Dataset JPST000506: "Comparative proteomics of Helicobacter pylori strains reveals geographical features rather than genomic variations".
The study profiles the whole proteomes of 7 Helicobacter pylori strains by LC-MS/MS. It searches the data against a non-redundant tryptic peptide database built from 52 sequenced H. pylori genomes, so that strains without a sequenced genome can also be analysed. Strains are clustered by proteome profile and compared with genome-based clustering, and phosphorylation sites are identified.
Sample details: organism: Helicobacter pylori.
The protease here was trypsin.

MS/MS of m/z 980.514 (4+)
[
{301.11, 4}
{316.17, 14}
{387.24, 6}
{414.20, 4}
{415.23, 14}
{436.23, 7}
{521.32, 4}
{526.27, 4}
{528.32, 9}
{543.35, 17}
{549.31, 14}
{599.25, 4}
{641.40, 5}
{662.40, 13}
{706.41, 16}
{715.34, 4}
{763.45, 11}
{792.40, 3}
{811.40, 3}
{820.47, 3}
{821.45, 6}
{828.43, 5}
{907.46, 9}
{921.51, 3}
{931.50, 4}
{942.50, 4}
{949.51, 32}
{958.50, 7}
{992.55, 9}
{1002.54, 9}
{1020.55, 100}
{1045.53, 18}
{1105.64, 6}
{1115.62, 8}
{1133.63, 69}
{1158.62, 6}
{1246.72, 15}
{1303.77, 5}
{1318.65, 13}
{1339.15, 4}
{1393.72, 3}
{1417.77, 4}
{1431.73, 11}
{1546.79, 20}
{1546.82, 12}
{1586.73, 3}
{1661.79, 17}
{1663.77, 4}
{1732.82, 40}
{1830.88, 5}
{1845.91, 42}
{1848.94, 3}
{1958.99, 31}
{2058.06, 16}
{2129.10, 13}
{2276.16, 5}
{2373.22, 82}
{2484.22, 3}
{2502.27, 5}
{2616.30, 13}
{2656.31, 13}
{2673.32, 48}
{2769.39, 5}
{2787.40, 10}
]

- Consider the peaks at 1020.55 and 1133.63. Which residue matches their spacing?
  Peak-to-peak difference 113.08; matches leucine or isoleucine (L/I), residue mass 113.08.

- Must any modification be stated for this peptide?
  Yes, the peptide is modified: carbamidomethylation on C27.

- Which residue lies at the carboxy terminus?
  Lysine, written K.

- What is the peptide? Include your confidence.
  GLGHAILTGEALIGNEPFAVILADDLC[Carbamidomethyl]ISHDYPSVLK - 99%

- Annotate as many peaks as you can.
  301.11 (internal GNE), 316.17 (internal PFA), 414.20 (internal IGNE), 415.23 (internal PFAV), 436.23 (b5), 521.32 (a6), 543.35 (y5), 549.31 (b6), 641.40 (internal PFAVIL), 662.40 (b7), 706.41 (y6), 763.45 (b8), 820.47 (b9), 821.45 (y7), 921.51 (a10), 931.50 (b19^2), 949.51 (b10), 958.50 (y8), 992.55 (a11), 1002.54 (b11-18), 1020.55 (b11), 1045.53 (y9), 1105.64 (a12), 1115.62 (b12-18), 1133.63 (b12), 1158.62 (y10), 1246.72 (b13), 1318.65 (y11), 1393.72 (y25^2), 1417.77 (b15), 1431.73 (y12), 1546.82 (b16), 1661.79 (y14), 1732.82 (y15), 1845.91 (y16), 1958.99 (y17), 2058.06 (y18), 2129.10 (y19), 2276.16 (y20), 2373.22 (y21), 2502.27 (y22), 2616.30 (y23), 2656.31 (y24-17), 2673.32 (y24), 2769.39 (y25-17)

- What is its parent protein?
  UTP--glucose-1-phosphate uridylyltransferase (gtaB, A0AAD1DAV9, Helicobacter pylori), residues 107 to 143 (other genes whose proteins hold it: 3).

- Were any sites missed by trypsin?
  No missed cleavages.

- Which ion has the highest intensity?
  m/z 1020.55 = b11; the first 11 residues (GLGHAILTGEA), charge 1+.